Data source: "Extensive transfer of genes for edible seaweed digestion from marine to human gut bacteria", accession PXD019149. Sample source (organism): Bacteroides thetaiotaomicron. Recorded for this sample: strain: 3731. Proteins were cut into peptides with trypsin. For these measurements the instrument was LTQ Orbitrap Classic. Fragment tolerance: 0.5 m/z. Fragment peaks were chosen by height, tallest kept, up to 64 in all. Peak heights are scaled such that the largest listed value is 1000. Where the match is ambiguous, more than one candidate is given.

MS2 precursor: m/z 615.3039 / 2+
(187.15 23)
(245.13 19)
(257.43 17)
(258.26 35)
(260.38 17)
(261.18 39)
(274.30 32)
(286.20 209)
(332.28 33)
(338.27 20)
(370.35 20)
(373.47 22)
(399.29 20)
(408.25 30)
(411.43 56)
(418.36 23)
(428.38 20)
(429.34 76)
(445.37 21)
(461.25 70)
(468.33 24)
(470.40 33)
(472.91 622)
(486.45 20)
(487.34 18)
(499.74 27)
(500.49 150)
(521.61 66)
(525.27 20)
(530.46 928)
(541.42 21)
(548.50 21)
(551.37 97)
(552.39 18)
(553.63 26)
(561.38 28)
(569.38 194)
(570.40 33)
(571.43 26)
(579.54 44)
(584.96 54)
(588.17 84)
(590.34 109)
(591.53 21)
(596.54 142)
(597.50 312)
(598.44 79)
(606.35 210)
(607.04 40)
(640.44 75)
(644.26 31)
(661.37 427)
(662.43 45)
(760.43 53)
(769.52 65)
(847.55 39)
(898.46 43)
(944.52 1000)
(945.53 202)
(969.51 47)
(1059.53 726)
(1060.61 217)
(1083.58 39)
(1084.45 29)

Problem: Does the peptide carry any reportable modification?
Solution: None.

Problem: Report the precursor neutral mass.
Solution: A neutral mass of 1228.593 Da follows from (m/z − 1.00728) × 2.

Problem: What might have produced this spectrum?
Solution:
* AVDPSVAEEANK 0.99

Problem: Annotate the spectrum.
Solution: 258.26 = a3 | 261.18 = y2 | 286.20 = b3 | 332.28 = y3 | 461.25 = y4 | 470.40 = b5 | 472.91 = y9^2 | 530.46 = y10^2 | 551.37 = b6-H2O | 552.39 = b6-H2O isotope | 569.38 = b6 | 570.40 = b6 isotope | 590.34 = y5 | 591.53 = y5 isotope | 606.35 = precursor-H2O^2 | 640.44 = b7 | 644.26 = y6-NH3 | 661.37 = y6 | 662.43 = y6 isotope | 760.43 = y7 | 769.52 = b8 | 847.55 = y8 | 898.46 = b9 | 944.52 = y9 | 945.53 = y9 isotope | 969.51 = b10 | 1059.53 = y10 | 1060.61 = y10 isotope | 1083.58 = b11 | 1084.45 = b11 isotope

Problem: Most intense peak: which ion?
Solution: Ion: y9. m/z: 944.52. Corresponds to the last 9 residues (PSVAEEANK), charge 1+.